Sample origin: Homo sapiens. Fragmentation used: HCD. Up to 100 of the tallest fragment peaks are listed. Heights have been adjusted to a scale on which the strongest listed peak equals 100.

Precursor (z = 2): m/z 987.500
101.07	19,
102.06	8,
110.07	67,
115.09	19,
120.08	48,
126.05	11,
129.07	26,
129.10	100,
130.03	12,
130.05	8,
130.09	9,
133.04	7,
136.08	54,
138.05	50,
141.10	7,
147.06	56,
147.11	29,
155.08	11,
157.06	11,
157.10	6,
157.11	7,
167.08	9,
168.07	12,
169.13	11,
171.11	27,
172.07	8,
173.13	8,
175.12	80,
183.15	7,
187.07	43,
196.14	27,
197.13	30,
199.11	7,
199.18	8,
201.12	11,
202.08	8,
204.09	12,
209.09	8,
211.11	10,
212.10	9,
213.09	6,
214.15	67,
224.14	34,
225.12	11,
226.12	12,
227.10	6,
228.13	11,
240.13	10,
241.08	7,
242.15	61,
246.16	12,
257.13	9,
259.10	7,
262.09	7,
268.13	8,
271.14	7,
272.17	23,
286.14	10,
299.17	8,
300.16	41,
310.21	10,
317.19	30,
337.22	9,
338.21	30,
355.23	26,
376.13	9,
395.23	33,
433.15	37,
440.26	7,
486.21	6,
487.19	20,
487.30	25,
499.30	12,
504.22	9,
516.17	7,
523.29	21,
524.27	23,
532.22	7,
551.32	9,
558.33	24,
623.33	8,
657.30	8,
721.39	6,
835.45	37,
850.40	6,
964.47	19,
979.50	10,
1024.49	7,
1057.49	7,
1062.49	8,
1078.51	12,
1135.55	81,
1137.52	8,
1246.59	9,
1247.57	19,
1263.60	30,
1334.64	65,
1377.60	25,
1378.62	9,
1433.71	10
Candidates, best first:
* QLLGEVAQGNENYAGIAAR, 0.90
Mods: none
Molecular formula: C84H136N26O29
Fragment annotation: 175.12 = y1, 246.16 = y2, 317.19 = y3, 487.30 = y5, 558.33 = y6, 721.39 = y7, 835.45 = y8, 964.47 = y9, 1078.51 = y10, 1135.55 = y11, 1263.60 = y12, 1334.64 = y13, 1433.71 = y14, 242.15 = b2, 355.23 = b3, 157.11 = y1-H2O, 1246.59 = y12-NH3, 224.14 = b2-H2O, 225.12 = b2-NH3, 337.22 = b3-H2O, 338.21 = b3-NH3, 395.23 = b4-NH3, 523.29 = b5-H2O, 524.27 = b5-NH3, 101.07 = a1, 214.15 = a2, 129.07 = int. AG, 171.11 = int. LG, 172.07 = int. GN, 187.07 = int. GE, 257.13 = int. AQG, 268.13 = int. GEV-H2O, 286.14 = int. GEV, 299.17 = int. VAQ, 300.16 = int. LGE, 102.06 = imm E, 136.08 = imm Y